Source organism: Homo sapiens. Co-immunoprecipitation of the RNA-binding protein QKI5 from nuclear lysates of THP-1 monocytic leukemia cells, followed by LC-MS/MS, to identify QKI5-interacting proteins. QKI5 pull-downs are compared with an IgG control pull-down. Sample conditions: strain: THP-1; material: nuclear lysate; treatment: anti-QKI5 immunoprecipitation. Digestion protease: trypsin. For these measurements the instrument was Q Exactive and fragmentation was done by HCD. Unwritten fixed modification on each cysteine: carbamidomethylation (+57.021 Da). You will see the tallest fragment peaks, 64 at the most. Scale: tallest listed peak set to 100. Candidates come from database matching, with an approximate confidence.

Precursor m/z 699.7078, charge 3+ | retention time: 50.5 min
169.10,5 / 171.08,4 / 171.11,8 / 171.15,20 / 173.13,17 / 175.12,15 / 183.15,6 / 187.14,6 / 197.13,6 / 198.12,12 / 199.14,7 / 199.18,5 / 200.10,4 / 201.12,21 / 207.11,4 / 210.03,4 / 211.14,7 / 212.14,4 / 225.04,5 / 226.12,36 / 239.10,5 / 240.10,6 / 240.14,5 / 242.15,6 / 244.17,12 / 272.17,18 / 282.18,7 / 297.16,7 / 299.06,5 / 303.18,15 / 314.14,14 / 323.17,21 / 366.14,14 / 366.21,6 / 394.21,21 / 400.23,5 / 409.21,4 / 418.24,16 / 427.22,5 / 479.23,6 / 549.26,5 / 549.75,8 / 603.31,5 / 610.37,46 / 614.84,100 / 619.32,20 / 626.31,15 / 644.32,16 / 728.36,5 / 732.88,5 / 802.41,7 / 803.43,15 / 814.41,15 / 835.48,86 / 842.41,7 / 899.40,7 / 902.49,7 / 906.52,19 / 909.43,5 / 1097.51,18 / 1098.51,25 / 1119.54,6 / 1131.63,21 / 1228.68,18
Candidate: ETTLQAPQPPQAPQPLQPR
P(correct): 0.99
Competing matches: none in contention
Modifications: none; Molecular formula: C92H149N27O29; Calculated mass: 2096.1015 Da; Intensity explained: 62%; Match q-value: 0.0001; Measured neutral mass: 2096.102 Da
Ions assigned: {"614.84": "y(11)^2+", "835.48": "y(7)", "610.37": "y(5)", "226.12": "int. PQ", "323.17": "int. PQP", "1131.63": "y(10)", "394.21": "int. APQP", "619.32": "int. PQPPQA", "906.52": "y(8)", "1228.68": "y(11)", "272.17": "y(2)", "418.24": "y(7)^2+", "644.32": "b(6)", "626.31": "b(6)-18", "175.12": "y(1)", "314.14": "b(3)-18", "198.12": "int. PQ-28", "211.14": "int. PL", "297.16": "int. QAP", "242.15": "int. LQ", "183.15": "int. PL-28", "169.10": "int. AP", "427.22": "b(4)-18", "400.23": "y(3)", "200.10": "int. QA"}